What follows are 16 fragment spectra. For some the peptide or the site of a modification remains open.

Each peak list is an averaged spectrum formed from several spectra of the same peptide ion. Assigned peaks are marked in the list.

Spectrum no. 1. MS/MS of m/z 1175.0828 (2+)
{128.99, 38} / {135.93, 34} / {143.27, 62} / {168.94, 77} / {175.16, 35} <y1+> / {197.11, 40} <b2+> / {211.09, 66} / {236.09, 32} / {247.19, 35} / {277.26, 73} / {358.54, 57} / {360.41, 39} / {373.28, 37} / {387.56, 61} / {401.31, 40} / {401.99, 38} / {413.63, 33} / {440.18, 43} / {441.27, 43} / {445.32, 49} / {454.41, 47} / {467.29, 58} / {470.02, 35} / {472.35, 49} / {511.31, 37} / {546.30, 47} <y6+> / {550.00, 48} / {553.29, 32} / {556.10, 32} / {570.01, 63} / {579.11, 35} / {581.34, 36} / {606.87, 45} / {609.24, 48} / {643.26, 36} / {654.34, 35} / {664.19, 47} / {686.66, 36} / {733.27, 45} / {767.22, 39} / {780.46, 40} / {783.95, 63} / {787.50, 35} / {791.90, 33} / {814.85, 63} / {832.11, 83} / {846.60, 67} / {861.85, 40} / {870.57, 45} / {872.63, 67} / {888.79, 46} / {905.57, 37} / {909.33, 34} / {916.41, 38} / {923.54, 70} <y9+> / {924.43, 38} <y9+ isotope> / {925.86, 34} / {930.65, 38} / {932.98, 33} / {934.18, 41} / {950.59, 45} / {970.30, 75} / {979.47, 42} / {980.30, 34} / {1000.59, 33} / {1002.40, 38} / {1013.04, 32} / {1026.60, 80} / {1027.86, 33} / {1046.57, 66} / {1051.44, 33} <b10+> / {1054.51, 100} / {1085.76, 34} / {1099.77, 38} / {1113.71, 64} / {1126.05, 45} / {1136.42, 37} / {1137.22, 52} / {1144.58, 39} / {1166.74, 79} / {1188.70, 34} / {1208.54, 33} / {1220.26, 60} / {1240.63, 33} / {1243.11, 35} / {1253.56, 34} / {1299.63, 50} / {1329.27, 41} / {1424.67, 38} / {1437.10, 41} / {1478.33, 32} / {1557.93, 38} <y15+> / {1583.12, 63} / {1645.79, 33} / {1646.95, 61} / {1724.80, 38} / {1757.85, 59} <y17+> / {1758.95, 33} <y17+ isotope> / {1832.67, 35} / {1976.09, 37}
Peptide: VPFFTISGSDFVEMFVGVGASR - 90%

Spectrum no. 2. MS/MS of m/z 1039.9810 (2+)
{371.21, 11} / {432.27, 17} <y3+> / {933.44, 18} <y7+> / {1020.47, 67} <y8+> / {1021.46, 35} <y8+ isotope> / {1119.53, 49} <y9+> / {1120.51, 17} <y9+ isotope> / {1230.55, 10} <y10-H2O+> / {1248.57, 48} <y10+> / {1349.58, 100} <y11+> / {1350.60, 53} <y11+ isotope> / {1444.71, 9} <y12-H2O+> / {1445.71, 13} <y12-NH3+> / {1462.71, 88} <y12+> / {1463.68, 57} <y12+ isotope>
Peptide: SLEMGVLTEVSNEEEQER - 90%

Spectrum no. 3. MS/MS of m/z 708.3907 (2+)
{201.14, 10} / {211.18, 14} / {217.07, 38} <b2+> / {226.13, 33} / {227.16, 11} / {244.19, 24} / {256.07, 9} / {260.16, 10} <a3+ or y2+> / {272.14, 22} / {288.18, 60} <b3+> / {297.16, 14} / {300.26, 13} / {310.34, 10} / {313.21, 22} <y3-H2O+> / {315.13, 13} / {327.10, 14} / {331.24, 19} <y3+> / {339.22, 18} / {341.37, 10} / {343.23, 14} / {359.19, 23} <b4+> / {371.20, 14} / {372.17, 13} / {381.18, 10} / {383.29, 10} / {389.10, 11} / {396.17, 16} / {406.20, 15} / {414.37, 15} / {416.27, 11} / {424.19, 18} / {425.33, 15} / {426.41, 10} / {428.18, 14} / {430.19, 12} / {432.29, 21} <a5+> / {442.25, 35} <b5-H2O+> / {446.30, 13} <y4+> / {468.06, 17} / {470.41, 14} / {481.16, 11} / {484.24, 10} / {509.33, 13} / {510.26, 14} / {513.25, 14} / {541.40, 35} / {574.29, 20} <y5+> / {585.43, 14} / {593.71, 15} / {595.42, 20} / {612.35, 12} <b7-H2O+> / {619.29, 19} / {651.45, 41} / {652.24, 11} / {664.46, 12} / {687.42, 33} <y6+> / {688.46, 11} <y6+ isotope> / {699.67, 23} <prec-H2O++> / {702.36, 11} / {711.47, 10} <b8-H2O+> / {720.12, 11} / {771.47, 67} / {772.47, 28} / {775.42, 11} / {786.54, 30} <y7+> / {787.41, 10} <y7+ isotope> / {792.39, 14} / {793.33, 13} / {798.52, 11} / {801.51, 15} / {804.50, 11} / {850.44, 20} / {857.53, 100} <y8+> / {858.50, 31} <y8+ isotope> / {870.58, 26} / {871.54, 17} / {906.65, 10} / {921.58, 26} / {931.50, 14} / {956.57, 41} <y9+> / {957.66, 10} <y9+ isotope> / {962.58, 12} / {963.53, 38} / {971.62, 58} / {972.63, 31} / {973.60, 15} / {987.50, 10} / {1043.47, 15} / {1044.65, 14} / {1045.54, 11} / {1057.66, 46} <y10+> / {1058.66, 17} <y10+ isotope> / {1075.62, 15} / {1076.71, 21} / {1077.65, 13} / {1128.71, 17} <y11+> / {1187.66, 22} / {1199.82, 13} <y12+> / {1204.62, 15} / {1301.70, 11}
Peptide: TN(+0.98)AATVAVIQDALK - 99%

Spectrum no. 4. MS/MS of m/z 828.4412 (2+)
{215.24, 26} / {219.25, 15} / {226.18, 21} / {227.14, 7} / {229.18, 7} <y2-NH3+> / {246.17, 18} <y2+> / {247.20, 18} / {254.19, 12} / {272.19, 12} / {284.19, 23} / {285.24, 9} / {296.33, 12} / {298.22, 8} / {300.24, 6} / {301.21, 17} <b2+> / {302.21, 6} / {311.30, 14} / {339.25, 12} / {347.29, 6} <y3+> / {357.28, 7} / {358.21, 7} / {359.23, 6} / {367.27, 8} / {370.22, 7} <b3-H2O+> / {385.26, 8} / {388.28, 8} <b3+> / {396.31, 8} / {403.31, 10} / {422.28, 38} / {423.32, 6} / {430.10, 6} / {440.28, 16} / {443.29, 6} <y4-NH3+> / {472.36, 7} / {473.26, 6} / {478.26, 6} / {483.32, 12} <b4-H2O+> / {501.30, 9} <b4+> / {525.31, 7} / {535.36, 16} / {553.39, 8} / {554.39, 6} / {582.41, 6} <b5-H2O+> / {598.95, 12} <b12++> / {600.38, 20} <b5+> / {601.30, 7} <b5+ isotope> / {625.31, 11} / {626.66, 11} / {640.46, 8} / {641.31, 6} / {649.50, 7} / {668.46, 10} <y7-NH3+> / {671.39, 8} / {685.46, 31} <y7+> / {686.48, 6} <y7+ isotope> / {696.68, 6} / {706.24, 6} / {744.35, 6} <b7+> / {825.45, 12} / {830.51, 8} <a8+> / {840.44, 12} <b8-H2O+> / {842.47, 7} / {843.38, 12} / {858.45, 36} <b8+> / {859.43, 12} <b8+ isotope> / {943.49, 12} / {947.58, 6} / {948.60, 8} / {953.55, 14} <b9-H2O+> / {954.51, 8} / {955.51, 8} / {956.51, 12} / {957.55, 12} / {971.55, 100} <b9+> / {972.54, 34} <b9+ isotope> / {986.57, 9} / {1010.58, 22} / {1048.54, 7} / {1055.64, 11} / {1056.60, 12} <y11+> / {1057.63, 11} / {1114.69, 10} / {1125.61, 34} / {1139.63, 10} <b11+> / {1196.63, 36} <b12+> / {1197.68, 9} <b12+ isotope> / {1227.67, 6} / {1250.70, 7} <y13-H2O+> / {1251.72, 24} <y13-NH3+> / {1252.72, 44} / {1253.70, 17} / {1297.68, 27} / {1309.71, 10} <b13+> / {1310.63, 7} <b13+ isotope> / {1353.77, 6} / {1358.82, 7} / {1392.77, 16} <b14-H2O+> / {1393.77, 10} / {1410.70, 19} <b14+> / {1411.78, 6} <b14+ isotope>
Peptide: YHSLVGSNIPAGLTIN - 99%

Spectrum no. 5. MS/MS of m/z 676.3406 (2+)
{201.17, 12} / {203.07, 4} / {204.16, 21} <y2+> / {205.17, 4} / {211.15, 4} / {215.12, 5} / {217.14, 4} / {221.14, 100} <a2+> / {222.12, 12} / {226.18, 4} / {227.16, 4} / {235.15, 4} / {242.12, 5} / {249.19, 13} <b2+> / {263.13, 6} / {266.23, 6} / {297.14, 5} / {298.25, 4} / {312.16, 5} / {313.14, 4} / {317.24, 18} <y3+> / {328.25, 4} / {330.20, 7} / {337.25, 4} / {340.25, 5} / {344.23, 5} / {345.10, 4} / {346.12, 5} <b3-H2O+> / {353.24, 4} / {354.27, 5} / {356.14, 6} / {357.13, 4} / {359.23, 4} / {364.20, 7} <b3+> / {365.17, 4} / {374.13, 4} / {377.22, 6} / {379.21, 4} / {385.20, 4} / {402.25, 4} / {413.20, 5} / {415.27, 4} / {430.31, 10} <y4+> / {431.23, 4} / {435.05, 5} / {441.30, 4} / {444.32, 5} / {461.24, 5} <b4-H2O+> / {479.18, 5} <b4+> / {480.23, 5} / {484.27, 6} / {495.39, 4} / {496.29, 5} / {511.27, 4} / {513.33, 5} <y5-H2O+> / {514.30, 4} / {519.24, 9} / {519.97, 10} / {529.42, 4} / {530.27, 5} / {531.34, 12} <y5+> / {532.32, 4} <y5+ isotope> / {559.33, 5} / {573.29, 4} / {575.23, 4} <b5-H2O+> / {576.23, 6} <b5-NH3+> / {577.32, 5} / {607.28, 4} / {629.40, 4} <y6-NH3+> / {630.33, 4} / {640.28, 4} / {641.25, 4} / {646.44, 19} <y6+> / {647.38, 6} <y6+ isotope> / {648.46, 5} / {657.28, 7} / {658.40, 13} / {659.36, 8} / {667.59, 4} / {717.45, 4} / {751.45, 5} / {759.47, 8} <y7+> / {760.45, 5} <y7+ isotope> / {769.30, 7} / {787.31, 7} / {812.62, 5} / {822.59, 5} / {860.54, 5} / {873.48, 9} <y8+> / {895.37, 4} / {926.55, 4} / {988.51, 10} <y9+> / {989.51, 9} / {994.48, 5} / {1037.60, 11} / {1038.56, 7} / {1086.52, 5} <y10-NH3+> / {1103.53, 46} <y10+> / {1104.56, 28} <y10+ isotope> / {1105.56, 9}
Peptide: TFDDNLDTLLGK - 99%

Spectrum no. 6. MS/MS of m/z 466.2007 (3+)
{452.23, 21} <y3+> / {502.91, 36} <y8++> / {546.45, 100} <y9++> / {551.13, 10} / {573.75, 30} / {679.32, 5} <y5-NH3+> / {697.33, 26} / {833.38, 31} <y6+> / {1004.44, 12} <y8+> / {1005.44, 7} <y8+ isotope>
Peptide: SFASGNHDEYNR - 90%

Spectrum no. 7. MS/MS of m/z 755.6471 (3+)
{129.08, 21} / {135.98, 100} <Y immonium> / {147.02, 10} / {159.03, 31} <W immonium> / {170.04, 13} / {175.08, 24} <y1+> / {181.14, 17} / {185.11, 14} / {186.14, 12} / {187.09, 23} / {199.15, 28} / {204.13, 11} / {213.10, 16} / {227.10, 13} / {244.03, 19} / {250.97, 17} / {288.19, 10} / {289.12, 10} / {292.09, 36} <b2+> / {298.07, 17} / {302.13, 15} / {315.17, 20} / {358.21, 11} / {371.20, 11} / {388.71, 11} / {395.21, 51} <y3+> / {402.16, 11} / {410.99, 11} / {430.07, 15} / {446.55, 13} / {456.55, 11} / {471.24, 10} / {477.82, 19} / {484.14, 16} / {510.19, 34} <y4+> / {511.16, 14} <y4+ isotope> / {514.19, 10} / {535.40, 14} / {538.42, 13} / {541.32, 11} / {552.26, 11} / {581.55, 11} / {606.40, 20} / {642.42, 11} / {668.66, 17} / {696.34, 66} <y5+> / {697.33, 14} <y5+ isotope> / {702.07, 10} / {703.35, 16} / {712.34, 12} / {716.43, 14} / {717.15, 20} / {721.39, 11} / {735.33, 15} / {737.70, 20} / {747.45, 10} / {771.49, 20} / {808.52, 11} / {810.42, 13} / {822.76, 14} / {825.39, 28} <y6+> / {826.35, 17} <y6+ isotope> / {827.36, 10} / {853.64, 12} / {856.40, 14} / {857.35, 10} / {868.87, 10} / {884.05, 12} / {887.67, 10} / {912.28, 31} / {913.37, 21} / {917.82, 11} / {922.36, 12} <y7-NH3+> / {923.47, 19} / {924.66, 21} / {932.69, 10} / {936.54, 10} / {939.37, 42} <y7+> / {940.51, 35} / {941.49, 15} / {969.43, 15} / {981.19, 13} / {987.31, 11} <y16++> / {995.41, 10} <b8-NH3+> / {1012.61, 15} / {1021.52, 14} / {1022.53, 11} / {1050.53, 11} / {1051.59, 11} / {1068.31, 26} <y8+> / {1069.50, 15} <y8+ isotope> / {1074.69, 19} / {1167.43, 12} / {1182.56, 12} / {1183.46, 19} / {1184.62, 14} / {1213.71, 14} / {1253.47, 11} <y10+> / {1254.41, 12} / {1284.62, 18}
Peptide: YQWQN(+0.98)YGAANENEWDGYR - 98%

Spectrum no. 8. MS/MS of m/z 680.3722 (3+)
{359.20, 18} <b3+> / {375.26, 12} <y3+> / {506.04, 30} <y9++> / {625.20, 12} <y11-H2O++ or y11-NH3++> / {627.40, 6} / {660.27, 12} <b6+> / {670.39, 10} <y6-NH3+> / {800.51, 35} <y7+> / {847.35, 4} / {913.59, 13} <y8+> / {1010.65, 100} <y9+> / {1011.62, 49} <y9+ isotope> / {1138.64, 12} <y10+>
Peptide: (+42.01)-STQEATLQQPLLQAIDLK - 90%

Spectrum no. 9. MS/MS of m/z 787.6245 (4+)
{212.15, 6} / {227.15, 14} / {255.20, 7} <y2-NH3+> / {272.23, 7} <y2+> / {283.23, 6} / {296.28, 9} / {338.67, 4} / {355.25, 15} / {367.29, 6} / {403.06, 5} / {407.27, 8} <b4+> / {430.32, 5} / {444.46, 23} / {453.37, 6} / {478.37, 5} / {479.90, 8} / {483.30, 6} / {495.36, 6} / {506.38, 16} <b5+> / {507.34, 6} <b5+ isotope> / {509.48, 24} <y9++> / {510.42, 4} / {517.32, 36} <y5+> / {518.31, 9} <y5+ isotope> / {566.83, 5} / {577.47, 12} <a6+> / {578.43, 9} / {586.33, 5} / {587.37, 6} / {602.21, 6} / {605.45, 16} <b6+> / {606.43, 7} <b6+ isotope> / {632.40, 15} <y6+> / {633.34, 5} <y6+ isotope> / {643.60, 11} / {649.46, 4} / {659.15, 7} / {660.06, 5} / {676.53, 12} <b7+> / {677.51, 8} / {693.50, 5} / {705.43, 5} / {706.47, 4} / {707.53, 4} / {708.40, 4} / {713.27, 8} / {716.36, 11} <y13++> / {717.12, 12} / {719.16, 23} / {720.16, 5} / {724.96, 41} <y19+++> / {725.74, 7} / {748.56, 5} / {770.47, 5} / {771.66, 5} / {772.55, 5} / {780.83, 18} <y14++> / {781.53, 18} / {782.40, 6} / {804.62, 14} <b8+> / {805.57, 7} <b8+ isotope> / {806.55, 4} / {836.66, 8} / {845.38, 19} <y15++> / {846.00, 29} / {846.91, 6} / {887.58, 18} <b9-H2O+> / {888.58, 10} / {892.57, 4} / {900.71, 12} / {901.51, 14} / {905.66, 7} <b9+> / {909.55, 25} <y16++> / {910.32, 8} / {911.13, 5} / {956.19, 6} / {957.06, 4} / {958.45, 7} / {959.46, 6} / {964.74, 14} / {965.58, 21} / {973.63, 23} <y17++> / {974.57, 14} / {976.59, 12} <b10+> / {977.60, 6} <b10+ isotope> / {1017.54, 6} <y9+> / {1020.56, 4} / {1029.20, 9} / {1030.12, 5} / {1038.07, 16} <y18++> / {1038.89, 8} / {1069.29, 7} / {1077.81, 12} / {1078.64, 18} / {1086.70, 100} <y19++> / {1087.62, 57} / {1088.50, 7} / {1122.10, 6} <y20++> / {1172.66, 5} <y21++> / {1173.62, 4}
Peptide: VPLPVVAQTAPEQQEENNADNRDN(+0.98)GGMPR - 95%

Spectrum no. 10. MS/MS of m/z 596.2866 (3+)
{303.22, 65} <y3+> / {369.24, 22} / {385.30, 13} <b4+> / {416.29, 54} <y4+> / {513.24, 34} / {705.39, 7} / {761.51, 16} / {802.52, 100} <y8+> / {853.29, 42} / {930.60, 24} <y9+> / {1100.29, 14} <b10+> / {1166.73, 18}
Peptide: TEPGDENNQDISALVGK - 90%

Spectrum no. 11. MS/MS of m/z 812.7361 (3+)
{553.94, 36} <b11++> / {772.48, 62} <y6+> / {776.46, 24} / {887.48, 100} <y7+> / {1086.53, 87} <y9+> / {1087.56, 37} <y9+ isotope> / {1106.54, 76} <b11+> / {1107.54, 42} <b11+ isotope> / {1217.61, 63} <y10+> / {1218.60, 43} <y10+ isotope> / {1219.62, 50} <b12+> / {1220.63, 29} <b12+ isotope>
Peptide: TNIDPHGTAQALMQADLQQDLR - 60%

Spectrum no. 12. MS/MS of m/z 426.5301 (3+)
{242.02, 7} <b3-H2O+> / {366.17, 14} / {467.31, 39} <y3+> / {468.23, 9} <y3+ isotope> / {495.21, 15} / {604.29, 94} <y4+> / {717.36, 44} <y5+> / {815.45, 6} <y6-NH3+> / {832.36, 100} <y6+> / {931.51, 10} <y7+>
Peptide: SGDSVDIHEYR - 99%

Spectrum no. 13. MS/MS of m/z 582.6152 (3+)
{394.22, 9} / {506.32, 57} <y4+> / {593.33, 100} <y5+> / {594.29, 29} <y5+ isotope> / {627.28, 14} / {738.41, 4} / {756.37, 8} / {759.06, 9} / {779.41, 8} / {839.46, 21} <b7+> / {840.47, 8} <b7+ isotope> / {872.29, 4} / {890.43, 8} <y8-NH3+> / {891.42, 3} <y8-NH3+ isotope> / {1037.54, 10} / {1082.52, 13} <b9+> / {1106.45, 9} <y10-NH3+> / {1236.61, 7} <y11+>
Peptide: VIC(+57.02)HLTDENASISMR - 90%

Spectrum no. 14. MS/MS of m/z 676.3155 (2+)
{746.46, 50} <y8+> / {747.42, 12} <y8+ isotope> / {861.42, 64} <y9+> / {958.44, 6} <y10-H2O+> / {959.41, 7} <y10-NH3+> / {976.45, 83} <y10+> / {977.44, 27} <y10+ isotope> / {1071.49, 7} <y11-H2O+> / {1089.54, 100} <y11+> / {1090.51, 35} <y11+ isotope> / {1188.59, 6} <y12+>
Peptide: YVLDN(+0.98)GQGGSGQR - 90%

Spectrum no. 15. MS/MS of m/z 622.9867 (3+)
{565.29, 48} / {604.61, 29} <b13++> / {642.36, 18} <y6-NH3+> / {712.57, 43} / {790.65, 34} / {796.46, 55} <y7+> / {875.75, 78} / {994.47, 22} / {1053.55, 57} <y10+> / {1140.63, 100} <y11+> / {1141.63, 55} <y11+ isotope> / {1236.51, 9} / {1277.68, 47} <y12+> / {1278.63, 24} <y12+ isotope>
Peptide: VGSGAFAHSSGIHQDGVLK - 90%

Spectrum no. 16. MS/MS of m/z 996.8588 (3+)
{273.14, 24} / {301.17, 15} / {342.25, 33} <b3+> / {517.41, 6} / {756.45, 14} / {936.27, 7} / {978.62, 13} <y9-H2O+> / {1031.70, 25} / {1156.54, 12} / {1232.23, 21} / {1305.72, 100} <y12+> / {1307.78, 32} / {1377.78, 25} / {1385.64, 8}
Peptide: VQNWTDALFSLTVHAPVLPFTAGQFTK - 60%

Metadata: In terms of species, the sample is from Escherichia coli. The data were collected using HCD fragmentation. Low-resolution MS/MS; allow 0.5 m/z on fragment masses.